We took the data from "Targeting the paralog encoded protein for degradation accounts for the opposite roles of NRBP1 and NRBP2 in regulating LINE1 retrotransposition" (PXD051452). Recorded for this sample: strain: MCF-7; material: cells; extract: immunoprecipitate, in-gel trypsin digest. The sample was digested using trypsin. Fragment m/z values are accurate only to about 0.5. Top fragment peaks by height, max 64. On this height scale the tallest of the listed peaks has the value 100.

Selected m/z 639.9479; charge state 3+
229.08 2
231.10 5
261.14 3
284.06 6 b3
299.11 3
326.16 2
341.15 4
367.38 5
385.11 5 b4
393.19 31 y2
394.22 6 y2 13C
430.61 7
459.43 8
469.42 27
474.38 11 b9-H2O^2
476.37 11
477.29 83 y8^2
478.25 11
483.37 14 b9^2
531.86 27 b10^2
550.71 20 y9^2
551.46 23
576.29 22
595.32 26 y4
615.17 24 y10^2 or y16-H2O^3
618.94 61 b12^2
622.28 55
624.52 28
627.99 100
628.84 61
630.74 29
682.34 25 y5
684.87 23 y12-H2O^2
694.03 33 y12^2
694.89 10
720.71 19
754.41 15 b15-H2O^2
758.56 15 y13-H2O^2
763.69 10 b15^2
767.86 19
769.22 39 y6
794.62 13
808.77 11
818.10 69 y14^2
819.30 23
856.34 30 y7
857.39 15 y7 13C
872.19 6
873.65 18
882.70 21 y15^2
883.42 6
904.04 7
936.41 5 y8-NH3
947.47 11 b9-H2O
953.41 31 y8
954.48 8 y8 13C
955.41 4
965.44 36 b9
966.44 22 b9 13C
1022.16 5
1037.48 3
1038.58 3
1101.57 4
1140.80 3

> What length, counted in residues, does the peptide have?
A total of 17 residues.

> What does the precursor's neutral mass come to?
Using (m/z − 1.00728) × 3, the mass is 1916.822 Da.

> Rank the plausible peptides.
- GPETM(ox)ASKFPSSSSDW(diox)R (prob. 0.90)

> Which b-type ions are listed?
b3, b4, b9, b10, b12 and b15.

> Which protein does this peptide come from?
Protein capicua homolog (CIC, Q96RK0), residues 2170 to 2186.

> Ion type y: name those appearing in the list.
y2, y4, y5, y6, y7, y8, y9, y12, y14 and y15.

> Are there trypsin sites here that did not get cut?
1: after K8.